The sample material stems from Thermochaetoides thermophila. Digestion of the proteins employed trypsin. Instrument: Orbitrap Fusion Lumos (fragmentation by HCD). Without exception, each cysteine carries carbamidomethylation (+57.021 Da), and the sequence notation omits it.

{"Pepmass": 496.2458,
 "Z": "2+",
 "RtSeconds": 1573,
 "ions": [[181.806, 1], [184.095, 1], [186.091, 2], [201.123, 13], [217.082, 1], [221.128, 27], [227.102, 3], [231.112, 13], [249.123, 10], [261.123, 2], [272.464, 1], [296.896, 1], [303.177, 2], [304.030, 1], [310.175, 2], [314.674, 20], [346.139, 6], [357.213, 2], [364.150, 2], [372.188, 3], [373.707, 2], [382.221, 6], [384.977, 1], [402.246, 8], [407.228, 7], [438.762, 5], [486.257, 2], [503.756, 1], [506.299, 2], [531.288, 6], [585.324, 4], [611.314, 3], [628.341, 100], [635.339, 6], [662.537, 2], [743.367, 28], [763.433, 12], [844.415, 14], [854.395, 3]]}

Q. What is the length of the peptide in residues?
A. Residues: 8.

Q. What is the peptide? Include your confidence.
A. FTDPEVQR (prob. 99%)

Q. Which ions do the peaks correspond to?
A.
- y(5), 628.34
- y(6), 743.37
- a(2), 221.13
- y(5)²⁺, 314.67
- y(7), 844.42
- b(2)-H2O, 231.11
- b(2), 249.12
- y(3), 402.25
- b(3)-H2O, 346.14
- y(4), 531.29
- y(5)-NH3, 611.31
- y(6)²⁺, 372.19
- internal PE, 227.10
- b(3), 364.15
- y(2), 303.18
- internal TD, 217.08
Probable second peptide in the scan: DIKEVPYK (2+), giving y(2) 310.18, b(3) 357.21, y(3) 407.23, b(4) 486.26, y(4) 506.30, b(5) 585.32, y(5) 635.34, y(6) 763.43